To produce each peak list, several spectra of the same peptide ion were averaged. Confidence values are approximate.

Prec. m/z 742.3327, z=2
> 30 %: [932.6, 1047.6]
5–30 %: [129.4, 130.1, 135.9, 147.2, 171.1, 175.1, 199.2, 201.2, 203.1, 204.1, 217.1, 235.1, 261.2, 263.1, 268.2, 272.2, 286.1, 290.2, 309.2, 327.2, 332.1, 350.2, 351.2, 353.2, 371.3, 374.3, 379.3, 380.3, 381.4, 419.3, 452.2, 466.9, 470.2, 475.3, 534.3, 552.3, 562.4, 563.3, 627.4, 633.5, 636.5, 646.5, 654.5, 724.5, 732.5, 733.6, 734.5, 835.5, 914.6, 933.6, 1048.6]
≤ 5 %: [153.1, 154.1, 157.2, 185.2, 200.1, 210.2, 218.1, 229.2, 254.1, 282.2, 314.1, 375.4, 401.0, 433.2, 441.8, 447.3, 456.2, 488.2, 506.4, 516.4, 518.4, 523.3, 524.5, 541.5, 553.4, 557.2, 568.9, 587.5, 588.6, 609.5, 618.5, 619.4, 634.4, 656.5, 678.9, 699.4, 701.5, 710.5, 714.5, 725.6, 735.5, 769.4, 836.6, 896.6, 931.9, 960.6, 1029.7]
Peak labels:
* 147.2 = y1
* 175.1 = a2
* 185.2 = b2-18
* 203.1 = b2
* 261.2 = y3
* 272.2 = b3-18
* 290.2 = b3
* 374.3 = y4
* 375.4 = y4 isotope
* 419.3 = b4-18
* 466.9 = y10(2+)
* 475.3 = y5
* 534.3 = b5-18
* 552.3 = b5
* 553.4 = b5 isotope
* 562.4 = y6
* 563.3 = y6 isotope
* 633.5 = y7
* 634.4 = y7 isotope
* 734.5 = y8
* 735.5 = y8 isotope
* 835.5 = y9
* 836.6 = y9 isotope
* 914.6 = y10-18
* 932.6 = y10
* 933.6 = y10 isotope
* 1029.7 = y11-18
* 1047.6 = y11
* 1048.6 = y11 isotope
First choice: SDSM(ox)DPTTASTLGGK 0.99
Mods: oxidation on M4
Chemical formula: C58H98N16O27S
Monoisotopic mass: 1482.6508 Da
Matched intensity: 51%

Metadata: Biological source: Zea mays. Fragmentation | HCD. Low-resolution MS/MS; allow 0.5 m/z on fragment masses.